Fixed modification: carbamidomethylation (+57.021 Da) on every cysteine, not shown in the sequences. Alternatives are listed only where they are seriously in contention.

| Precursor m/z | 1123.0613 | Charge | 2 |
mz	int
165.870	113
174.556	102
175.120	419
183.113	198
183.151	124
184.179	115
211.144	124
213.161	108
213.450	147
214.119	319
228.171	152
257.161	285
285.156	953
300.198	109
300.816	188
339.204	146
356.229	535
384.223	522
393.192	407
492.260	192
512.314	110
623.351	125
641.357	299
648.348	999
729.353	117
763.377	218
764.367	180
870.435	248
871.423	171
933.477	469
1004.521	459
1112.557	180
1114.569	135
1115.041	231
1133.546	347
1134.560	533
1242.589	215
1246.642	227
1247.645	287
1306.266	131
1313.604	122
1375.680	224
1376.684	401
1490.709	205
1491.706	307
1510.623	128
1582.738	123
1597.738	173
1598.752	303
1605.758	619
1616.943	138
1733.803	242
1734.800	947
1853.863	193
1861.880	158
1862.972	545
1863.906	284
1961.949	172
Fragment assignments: {"175.120": "y_1 +R", "393.192": "y_3 +SM", "492.260": "y_4 +V", "648.348": "y_6 +GV", "763.377": "y_7 +D", "933.477": "y_9 +GI", "1004.521": "y_10 +A", "1133.546": "y_11 +E", "1246.642": "y_12 +I", "1375.680": "y_13 +E", "1490.709": "y_14 +D", "1733.803": "y_16 +EN", "1861.880": "y_17 +K", "214.119": "b_3 +GVG", "285.156": "b_4 +A", "384.223": "b_5 +V", "512.314": "b_6 +K", "641.357": "b_7 +E", "870.435": "b_9 +ND", "1112.557": "b_11 +EI", "623.351": "b_7-H2O", "257.161": "a_4", "356.229": "a_5", "228.171": "internal VK", "1247.645": "y_12 iso1", "1491.706": "y_14 iso1"}
Putative IDs:
1. GVGAVKENDEIEAGIDGVVSMR (0.99)
Modifications: none
Formula: C93H157N27O35S
Cleavages seen: 16 of 21
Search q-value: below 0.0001
Protein match: Oxaloacetate tautomerase FAHD1, mitochondrial (Fahd1, Q6AYQ8)
Location: 192-213
Observed mass: 2244.108 Da

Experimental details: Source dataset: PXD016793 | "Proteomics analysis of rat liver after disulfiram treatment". Sample origin: Rattus norvegicus. The proteins were cleaved with trypsin. Run on Q Exactive, fragmented with HCD.